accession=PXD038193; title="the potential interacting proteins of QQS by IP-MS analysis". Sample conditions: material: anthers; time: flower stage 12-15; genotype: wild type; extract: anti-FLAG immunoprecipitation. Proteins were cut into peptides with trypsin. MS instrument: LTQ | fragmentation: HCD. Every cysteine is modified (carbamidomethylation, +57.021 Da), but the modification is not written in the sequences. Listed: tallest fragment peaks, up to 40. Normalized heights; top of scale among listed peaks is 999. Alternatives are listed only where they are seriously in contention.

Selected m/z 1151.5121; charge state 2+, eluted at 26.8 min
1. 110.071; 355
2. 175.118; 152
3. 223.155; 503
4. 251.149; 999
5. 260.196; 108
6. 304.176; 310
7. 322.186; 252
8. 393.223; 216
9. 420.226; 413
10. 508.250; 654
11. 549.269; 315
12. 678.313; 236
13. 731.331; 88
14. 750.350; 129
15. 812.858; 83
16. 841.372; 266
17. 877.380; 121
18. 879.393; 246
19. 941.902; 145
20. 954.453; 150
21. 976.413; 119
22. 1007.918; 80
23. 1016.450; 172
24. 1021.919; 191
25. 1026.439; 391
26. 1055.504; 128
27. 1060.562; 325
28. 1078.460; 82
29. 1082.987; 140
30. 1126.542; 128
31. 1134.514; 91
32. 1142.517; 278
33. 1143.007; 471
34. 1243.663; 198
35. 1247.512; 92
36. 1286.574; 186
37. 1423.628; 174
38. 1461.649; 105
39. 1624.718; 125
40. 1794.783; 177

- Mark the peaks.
  260.196 y2 | 420.226 y3 | 549.269 y4 | 678.313 y5 | 841.372 y6 | 954.453 y7 | 1055.504 y8 | 1126.542 y9 | 1286.574 y10 | 1423.628 y11 | 1794.783 y15 | 1026.439 y18(2+) | 1082.987 y19(2+) | 251.149 b2 | 322.186 b3 | 393.223 b4 | 508.250 b5 | 750.350 b8 | 879.393 b9 | 1016.450 b10 | 1247.512 b12 | 1461.649 b14 | 731.331 b14(2+) | 1624.718 b15 | 812.858 b15(2+) | 877.380 b16(2+) | 941.902 b17(2+) | 1021.919 b18(2+) | 1078.460 b19(2+) | 304.176 b3-H2O | 223.155 a2 | 1143.007 prec-NH3(2+) | 110.071 imm H

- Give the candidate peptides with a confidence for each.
  HLAADGNAEHCATLYEECLK
Match probability: 0.99

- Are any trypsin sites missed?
  No, none.